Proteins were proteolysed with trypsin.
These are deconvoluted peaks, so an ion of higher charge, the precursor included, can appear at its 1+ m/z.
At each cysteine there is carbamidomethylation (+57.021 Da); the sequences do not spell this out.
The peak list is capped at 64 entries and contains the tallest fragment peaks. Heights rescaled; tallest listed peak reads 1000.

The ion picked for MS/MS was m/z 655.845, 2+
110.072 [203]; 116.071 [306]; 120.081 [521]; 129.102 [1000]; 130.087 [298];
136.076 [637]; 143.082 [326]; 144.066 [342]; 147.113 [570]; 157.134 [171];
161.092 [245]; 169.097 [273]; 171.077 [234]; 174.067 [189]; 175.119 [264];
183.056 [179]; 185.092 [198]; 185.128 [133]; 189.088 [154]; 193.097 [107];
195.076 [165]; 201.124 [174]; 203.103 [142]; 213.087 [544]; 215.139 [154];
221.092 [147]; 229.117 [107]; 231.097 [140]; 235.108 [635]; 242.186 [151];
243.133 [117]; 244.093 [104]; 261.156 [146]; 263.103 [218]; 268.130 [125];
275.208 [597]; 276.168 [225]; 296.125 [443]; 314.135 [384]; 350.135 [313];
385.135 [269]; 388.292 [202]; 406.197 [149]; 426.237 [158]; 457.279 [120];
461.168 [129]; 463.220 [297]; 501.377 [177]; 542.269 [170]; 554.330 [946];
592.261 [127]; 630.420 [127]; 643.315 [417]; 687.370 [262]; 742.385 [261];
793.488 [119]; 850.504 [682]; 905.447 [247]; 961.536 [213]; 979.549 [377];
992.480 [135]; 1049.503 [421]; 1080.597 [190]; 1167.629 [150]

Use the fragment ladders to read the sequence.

Neutral precursor mass: 1309.675 Da, from m/z 655.845 at charge 2+.

y ions in order from the C-terminus, measured from water plus a proton (19.018):
y1 147.113: +128.095 = K
y2 275.208: +128.095 = K
y3 388.292: +113.084 = L/I
y4 501.377: +113.085 = L/I
y5 630.420: +129.043 = E
y6 793.488: +163.068 = Y
y7 850.504: +57.016 = G
y8 979.549: +129.045 = E
y9 1080.597: +101.048 = T
y10 1167.629: +87.032 = S
From the last y ion to the intact peptide (MH+): 143.05 = T with the terminal +42.01

b-ion ladder, read starting at the N-terminus, from a single proton (1.007):
b1 144.066: +143.059 = T with the terminal +42.01
b2 231.097: +87.031 = S

The peptide matched here is [+42.0106]-TSTEGYELIKK; its mass is calculated as 1309.677 Da. These steps cannot tell L from I.

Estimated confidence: very high
What each peak is: 147.113 (y1) | 275.208 (y2) | 388.292 (y3) | 501.377 (y4) | 630.420 (y5) | 793.488 (y6) | 850.504 (y7) | 979.549 (y8) | 1080.597 (y9) | 1167.629 (y10) | 144.066 (b1) | 231.097 (b2) | 129.102 (y1-H2O) | 130.087 (y1-NH3) | 961.536 (y8-H2O) | 213.087 (b2-H2O) | 314.135 (b3-H2O) | 116.071 (a1) | 203.103 (a2) | 350.135 (int(EGY)) | 406.197 (int(YEL)) | 463.220 (int(GYEL)) | 136.076 (immonium Y)